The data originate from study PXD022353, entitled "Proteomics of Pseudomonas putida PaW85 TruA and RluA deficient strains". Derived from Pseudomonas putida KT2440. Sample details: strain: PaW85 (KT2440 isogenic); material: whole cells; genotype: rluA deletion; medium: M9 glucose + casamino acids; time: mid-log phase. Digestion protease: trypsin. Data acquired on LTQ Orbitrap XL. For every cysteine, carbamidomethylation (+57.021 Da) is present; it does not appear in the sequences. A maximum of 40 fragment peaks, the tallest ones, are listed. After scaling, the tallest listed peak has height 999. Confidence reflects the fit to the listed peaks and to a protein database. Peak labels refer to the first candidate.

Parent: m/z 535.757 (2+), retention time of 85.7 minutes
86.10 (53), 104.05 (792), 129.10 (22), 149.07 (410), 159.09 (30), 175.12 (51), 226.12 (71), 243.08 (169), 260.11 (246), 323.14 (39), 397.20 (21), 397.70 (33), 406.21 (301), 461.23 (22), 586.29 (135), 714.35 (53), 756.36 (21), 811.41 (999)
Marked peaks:
104.05	immonium M
175.12	y1
226.12	int(QP)
243.08	b2-NH3
260.11	b2
397.20	y6-H2O^2+
397.70	y6-NH3^2+
406.21	y6^2+
461.23	y7-H2O^2+
586.29	y4
714.35	y5
811.41	y6
Assignment: MQPQTFYR
Confidence in the match: 0.99
Runners-up: none
Backbone bonds with an ion: 4 of 7
From protein: Octaprenyl diphosphate synthase (ispB, Q88Q11)
Taxon: Pseudomonas putida
Observed mass: 1069.499 Da
Order taken from the database: M1-Q2, T5-Y7